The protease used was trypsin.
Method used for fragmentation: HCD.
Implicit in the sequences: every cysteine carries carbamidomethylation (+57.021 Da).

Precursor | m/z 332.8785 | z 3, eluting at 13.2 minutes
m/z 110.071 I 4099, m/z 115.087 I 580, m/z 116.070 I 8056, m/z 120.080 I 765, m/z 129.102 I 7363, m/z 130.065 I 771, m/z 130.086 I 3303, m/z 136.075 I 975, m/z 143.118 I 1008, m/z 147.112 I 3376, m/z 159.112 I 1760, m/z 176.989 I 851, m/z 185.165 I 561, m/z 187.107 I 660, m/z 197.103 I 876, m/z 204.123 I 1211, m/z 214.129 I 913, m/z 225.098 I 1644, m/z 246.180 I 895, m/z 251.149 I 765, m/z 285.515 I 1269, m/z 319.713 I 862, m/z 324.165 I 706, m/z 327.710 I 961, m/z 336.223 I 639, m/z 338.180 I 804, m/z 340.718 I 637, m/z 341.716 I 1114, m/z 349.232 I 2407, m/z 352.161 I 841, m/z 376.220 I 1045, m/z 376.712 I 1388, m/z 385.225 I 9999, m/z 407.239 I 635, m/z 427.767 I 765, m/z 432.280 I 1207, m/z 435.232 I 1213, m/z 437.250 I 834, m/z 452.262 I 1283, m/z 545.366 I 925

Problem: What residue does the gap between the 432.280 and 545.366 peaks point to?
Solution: The gap comes to 113.086. The residue that fits is leucine or isoleucine (L/I), residue mass 113.084.

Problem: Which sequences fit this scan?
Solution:
1) KVSHLVSVK	near certain, 99%

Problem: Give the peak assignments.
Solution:
mz,ion
110.071,imm. H
129.102,y1-H2O
130.086,y1-NH3
147.112,y1
159.112,internal-VS-CO
187.107,internal-VS
197.103,internal-SH-CO
225.098,internal-SH
246.180,y2
251.149,internal-HL
324.165,internal-VSH
338.180,internal-SHL
341.716,y6++
376.220,b7++
376.712,y7-NH3++
385.225,y7++
432.280,y4
435.232,b4-NH3
437.250,internal-VSHL
452.262,b4
545.366,y5

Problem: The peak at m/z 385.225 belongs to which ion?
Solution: You are looking at y7++ at m/z 385.225, which corresponds to the last 7 residues (SHLVSVK), charge 2+.